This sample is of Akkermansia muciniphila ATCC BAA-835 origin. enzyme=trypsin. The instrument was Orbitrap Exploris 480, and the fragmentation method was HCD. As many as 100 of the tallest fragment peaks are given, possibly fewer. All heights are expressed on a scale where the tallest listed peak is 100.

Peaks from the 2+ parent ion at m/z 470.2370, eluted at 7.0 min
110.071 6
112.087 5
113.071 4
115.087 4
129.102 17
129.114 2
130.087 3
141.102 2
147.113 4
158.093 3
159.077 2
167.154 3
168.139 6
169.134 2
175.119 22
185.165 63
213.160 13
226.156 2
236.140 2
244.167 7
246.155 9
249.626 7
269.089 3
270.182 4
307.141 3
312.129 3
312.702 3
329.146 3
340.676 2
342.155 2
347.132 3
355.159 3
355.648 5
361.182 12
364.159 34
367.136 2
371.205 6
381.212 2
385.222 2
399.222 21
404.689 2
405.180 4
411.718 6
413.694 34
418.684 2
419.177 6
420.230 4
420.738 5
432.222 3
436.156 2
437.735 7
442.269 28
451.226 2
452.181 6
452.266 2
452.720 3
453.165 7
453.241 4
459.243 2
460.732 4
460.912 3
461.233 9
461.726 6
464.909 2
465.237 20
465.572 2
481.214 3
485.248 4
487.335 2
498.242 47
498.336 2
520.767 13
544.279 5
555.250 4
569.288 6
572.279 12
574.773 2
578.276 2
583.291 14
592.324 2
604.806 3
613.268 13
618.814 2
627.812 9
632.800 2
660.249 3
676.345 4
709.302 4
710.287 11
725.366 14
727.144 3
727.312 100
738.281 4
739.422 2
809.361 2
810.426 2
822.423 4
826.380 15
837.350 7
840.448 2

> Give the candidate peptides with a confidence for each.
LVNDHGER (99%)

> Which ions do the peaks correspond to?
H immonium at 110.071; R-NH3 immonium at 112.087; R immonium at 129.114; y1-NH3+ at 158.093; y1+ at 175.119; a2+ at 185.165; b2+ at 213.160; y4++ at 249.626; y5++ at 307.141; int(VND) at 329.146; y6-NH3++ at 355.648; y3+ at 361.182; y6++ at 364.159; int(NDH) at 367.136; y7-H2O++ at 404.689; y7-NH3++ at 405.180; y7++ at 413.694; p-H2O++ at 461.233; p-NH3++ at 461.726; y4-NH3+ at 481.214; y4+ at 498.242; y5+ at 613.268; y6-H2O+ at 709.302; y6-NH3+ at 710.287; y6+ at 727.312; y7-NH3+ at 809.361; y7+ at 826.380

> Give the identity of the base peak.
The signal at m/z 727.312 is annotated y6+: the last 6 residues (NDHGER), charge 1+.